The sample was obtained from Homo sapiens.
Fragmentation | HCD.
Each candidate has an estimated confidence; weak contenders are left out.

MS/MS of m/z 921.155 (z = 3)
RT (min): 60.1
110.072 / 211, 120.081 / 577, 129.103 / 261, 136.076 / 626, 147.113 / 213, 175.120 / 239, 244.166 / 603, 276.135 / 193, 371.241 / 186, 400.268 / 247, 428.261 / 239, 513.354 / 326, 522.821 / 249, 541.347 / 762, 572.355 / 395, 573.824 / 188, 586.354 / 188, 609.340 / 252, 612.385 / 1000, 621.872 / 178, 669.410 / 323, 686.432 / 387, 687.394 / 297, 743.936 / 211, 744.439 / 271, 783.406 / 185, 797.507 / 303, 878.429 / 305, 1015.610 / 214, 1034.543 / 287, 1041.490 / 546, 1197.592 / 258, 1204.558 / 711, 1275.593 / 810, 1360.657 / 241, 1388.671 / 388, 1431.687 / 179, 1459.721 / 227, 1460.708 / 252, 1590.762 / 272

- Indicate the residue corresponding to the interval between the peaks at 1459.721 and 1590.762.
  Gap 131.041: methionine (M), residue mass 131.040.

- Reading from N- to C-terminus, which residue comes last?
  Lysine [K].

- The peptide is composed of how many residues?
  Number of residues: 25.

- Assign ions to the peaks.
  612.385 b6, 1275.593 y10, 541.347 b5, 1204.558 y9, 136.076 imm. Y, 244.166 y2, 120.081 imm. F, 1041.490 y8, 1388.671 y11, 513.354 a5, 669.410 b7, 878.429 y7, 797.507 b8, 687.394 b14 2+, 1590.762 y13, 744.439 b15 2+ isotope, 129.103 y1-H2O, 400.268 a4, 428.261 b4, 1459.721 y12, 147.113 y1, 743.936 b15 2+, 276.135 internal GFA, 586.354 b12 2+

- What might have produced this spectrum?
  - RASLLAGKGFAVMALAYYNYEDLPK (0.99)